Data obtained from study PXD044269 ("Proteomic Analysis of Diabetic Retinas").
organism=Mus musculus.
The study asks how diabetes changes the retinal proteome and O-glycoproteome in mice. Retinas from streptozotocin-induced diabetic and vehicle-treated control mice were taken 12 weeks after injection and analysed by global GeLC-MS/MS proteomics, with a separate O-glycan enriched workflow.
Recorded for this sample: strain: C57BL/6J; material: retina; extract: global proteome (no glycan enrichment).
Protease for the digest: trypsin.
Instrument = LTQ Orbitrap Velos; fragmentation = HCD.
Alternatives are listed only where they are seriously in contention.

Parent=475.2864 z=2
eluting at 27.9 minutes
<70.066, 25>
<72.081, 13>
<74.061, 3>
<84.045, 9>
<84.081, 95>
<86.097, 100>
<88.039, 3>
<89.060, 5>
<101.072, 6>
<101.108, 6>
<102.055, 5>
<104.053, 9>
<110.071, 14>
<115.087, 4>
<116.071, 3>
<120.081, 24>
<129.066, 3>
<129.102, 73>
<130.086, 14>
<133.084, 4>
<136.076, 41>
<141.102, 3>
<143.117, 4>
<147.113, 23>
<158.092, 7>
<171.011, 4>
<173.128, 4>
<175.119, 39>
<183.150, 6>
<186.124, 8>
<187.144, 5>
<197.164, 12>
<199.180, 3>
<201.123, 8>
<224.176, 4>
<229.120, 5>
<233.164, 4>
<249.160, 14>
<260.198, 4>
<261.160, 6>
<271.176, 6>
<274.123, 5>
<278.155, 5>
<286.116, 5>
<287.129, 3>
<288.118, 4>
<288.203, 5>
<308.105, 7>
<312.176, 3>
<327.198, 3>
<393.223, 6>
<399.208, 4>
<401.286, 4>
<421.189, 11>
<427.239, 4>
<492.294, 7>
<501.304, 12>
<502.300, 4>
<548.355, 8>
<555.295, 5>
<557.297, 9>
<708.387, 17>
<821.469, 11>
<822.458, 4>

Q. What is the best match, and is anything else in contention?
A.
1) KLC[+57.0215]FLLR	99%

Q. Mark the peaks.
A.
* 175.119 = y1
* 288.203 = y2
* 401.286 = y3
* 548.355 = y4
* 708.387 = y5
* 821.469 = y6
* 158.092 = y1-NH3
* 271.176 = y2-NH3
* 224.176 = b2-H2O
* 101.108 = a1
* 421.189 = internal LC[+57.0215]F
* 84.081 = imm. K-NH3
* 86.097 = imm. L/I
* 120.081 = imm. F

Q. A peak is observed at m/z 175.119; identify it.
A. What appears at m/z 175.119 is y1, namely the last residue (R), charge 1+.